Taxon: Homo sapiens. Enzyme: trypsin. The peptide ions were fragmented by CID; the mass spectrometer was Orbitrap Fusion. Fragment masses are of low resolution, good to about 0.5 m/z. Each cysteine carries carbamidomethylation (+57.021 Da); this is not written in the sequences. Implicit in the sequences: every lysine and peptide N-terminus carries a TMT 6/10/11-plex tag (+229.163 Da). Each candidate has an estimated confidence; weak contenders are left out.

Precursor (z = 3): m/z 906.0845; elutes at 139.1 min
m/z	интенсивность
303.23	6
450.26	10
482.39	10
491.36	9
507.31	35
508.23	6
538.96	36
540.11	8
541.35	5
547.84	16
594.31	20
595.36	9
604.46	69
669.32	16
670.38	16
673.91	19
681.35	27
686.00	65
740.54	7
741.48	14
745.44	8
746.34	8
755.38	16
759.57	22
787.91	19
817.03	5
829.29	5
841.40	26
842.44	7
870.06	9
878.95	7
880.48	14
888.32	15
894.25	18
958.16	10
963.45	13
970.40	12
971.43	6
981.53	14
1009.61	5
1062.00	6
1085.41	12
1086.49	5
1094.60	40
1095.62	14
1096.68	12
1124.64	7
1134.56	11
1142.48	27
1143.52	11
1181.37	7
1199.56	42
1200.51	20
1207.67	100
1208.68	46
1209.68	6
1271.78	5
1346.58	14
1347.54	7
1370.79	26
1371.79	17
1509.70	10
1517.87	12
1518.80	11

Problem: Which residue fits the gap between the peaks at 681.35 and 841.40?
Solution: They sit 160.05 apart, and that matches cysteine (C) with carbamidomethylation (residue mass 160.03).

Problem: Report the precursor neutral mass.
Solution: Multiplying (m/z − 1.00728) by 3 gives a neutral mass of 2715.232 Da.

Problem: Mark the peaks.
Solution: 303.23: y2+ +QR | 450.26: y3+ +F | 507.31: y4+ +G | 594.31: y5+ +S | 681.35: y6+ +S | 841.40: y7+ +C | 970.40: y8+ +E | 1085.41: y9+ +D | 1142.48: y10+ +G | 1199.56: y11+ +G | 1346.58: y12+ +F | 673.91: y12++ | 1509.70: y13+ +Y | 755.38: y13++ | 880.48: b6+ | 981.53: b7+ +T | 491.36: b7++ | 1094.60: b8+ +L | 547.84: b8++ | 604.46: b9++ +I | 1370.79: b10+ +Y | 686.00: b10++ | 1517.87: b11+ +F | 759.57: b11++ | 787.91: b12++ +G | 1271.78: b21++ | 746.34: y13-H2O++ | 963.45: b7-H2O+ | 1009.61: b16-H2O++ | 1207.67: b9+ or b20++ | 508.23: y4+ isotope | 842.44: y7+ isotope | 971.43: y8+ isotope | 1086.49: y9+ isotope | 1095.62: b8+ isotope | 1143.52: y10+ isotope | 1200.51: y11+ isotope | 1347.54: y12+ isotope | 1371.79: b10+ isotope | 1518.80: b11+ isotope

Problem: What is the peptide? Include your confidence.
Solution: {"YSDGDLTLIYFGGDECSSGFQR": "99%"}

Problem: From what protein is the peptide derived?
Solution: Cation-independent mannose-6-phosphate receptor (IGF2R, P11717), residues 405 to 426.